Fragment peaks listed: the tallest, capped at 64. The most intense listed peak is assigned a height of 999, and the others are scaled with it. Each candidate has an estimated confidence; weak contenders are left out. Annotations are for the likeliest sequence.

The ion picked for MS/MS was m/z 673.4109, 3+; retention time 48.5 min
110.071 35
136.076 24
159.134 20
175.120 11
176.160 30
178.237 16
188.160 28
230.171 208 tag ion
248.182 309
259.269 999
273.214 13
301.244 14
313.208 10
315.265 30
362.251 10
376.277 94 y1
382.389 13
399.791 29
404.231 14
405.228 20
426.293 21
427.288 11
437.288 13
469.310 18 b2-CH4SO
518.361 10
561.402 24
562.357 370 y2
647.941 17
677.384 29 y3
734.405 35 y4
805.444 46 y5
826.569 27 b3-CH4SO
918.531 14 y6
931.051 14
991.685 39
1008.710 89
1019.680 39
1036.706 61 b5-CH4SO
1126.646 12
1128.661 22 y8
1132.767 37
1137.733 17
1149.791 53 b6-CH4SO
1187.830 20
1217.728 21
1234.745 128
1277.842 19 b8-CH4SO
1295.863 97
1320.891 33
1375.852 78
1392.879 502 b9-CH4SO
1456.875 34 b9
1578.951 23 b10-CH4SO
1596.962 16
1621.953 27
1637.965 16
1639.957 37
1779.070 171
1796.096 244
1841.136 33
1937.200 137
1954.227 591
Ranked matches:
#1 [TMT6plex]-M[Oxidation]RK[TMT6plex]PIIAGN[Deamidated]WK[TMT6plex] (90%)
Mods: a TMT 6/10/11-plex tag on the N-terminus, oxidation on M1, a TMT 6/10/11-plex tag on K3, deamidation on N9 and a TMT 6/10/11-plex tag on K11
Chemical formula: C84[13C]12H159N20[15N]3O21S
Calculated mass: 2017.2115 Da
Intensity explained: 30%
Cleavages seen: 7 of 10

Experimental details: The sample was sourced from Bacillus subtilis PY79. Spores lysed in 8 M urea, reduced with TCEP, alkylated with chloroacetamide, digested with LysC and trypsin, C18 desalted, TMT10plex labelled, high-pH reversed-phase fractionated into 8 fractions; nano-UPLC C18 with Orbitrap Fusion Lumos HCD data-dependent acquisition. Sample conditions: strain: PY79; material: mature spores; extract: high pH reversed-phase peptide fraction; fraction: 8. Enzyme: trypsin.